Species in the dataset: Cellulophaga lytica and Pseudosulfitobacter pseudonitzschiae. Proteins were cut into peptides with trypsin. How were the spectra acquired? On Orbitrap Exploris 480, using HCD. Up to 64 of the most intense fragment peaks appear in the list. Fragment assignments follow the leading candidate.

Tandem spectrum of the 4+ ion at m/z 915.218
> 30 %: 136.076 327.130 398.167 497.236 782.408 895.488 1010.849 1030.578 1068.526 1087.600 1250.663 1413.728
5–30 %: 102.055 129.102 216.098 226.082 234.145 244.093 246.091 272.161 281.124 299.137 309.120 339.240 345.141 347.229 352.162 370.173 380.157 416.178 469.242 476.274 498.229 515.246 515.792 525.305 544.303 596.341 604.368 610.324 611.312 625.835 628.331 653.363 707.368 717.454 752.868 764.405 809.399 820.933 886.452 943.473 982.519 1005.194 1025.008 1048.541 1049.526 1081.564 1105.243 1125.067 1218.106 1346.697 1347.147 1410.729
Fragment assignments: y2 234.145 | y3 347.229 | y4 476.274 | y5 604.368 | y6 717.454 | y9 1030.578 | y9^2 515.792 | y10 1087.600 | y10^2 544.303 | y11 1250.663 | y11^2 625.835 | y12 1413.728 | y12^2 707.368 | y14^2 820.933 | y15^2 886.452 | y16^2 943.473 | y17^2 1025.008 | y18^2 1068.526 | y19^2 1125.067 | y21^2 1218.106 | y27^3 1010.849 | y28^3 1048.541 | y29^3 1081.564 | y30^3 1105.243 | b2 244.093 | b3 345.141 | b4 416.178 | b5 515.246 | b6 628.331 | y1-H2O 129.102 | b2-H2O 226.082 | b3-H2O 327.130 | b4-H2O 398.167 | b5-H2O 497.236 | b6-H2O 610.324 | a1 102.055 | a2 216.098 | NM internal 246.091 | TAV internal 272.161 | PLK internal 339.240 | PLKAD internal 525.305 | PLKADA internal 596.341 | immonium Y 136.076
Leading candidate: ENTAVLPLKADAGELSYNMNLYYGPTDIKELSK
Confidence in the match: 99%
Modifications: none; Theoretical neutral mass: 3656.8284 Da; Explained intensity: 78%; Bonds covered: 21 of 32; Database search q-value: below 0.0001; From protein: Membrane protein insertase YidC (yidC, F0RH16); Position in protein: 305-337; Organism: Cellulophaga lytica; Order not shown by the fragments: E1-N2, P7-A12, G13-E14, N20-L21, P25-D27, S32-K33